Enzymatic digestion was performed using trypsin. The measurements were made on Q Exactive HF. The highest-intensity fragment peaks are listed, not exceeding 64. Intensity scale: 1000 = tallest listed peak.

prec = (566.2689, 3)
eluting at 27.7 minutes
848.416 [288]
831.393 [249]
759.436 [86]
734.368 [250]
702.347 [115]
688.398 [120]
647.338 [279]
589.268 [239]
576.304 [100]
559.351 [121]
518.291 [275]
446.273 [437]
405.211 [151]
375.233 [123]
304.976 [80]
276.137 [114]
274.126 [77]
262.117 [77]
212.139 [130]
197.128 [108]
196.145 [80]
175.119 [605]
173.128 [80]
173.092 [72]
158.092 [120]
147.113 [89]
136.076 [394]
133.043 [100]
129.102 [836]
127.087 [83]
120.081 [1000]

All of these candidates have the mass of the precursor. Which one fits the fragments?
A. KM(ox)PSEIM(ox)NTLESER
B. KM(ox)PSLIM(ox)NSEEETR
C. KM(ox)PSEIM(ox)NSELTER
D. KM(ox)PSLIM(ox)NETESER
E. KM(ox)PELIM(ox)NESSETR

Option: C; peptide: KM(ox)PSEIM(ox)NSELTER.

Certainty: 99%
Fragment assignments:
* 175.12 = y_1
* 848.42 = y_7
* 647.34 = y_5
* 518.29 = y_4
* 734.37 = y_6
* 831.39 = y_7-NH3
* 589.27 = b_5
* 405.21 = y_3
* 212.14 = b_2-CH4SO
* 158.09 = y_1-NH3
* 702.35 = b_6
* 276.14 = b_2